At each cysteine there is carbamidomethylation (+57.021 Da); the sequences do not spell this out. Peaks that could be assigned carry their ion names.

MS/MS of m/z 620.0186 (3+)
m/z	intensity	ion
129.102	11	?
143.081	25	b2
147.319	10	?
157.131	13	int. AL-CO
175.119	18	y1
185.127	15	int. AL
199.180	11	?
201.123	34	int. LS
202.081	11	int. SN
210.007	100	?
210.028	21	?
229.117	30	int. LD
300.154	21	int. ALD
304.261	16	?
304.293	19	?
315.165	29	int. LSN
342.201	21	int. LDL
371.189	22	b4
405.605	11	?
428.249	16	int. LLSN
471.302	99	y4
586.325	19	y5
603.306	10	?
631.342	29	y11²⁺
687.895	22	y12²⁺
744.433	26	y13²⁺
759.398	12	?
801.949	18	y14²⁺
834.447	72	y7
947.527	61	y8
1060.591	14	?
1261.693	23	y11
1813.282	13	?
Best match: AALDLLSNLLTFDPAKR (prob. 0.99)
Calculated mass: 1857.0360 Da
Precursor error: -1.1 ppm
Explained intensity: 72%
Protein: CMGC kinase, MAPK family (ERK) MAPK-1 (TGGT1_312570, S7UTD9)
Taxon: Toxoplasma gondii
Observed mass: 1857.034 Da
Stretches of unproven order: S7-L9, T11-F12, P14-K16

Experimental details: This one is from Toxoplasma gondii GT1. The study characterises Daughter Cell Scaffold proteins (DCS1, DCS2, PP2A-B2/DCS3) needed for cytokinetic abscission in Toxoplasma gondii tachyzoites. HA-tagged auxin-degradable strains and the parental Tir1 strain were used in anti-HA co-immunoprecipitations, with input and bound fractions analysed by mass spectrometry to find interacting partners. Conditions of this sample: material: tachyzoites. Enzymatic digestion was performed using trypsin. Run on Q Exactive.